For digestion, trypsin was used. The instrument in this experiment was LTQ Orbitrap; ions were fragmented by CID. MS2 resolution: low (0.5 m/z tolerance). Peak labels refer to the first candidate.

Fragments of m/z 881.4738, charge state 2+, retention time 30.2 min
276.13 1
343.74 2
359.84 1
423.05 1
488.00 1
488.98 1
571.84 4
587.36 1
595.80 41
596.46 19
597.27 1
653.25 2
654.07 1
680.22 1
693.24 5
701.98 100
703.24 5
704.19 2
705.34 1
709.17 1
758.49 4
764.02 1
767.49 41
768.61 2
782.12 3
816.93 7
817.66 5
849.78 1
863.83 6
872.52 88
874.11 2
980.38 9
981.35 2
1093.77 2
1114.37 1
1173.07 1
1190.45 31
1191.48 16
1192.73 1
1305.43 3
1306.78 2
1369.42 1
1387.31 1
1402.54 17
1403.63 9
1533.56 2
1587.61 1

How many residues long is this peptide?
It contains 15 residues.

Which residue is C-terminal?
Arginine, R.

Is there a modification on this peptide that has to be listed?
No, nothing to report.

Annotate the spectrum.
  703.24 y6
  980.38 y8 +YN
  1190.45 y10 +PI
  595.80 y10 2+
  1305.43 y11 +D
  1402.54 y12 +P
  701.98 y12 2+
  1533.56 y13 +M
  767.49 y13 2+
  816.93 y14 2+ +V
  571.84 b5
  782.12 b7 +PI
  1587.61 b14
  1369.42 b12-H2O
  872.52 prec-H2O 2+
  704.19 y6 M+1
  981.35 y8 M+1
  1191.48 y10 M+1
  1403.63 y12 M+1

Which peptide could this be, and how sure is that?
1. EVMPDPIYNSKLVTR (99%)

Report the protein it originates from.
Small ribosomal subunit protein uS7 (rpsG, A0A2T5IPA7), residues 11 to 25.

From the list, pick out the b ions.
b5, b7 and b14.

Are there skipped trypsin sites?
1; cleavage was missed after K11.

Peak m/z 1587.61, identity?
The signal at m/z 1587.61 corresponds to b14, namely the first 14 residues (EVMPDPIYNSKLVT), charge 1+.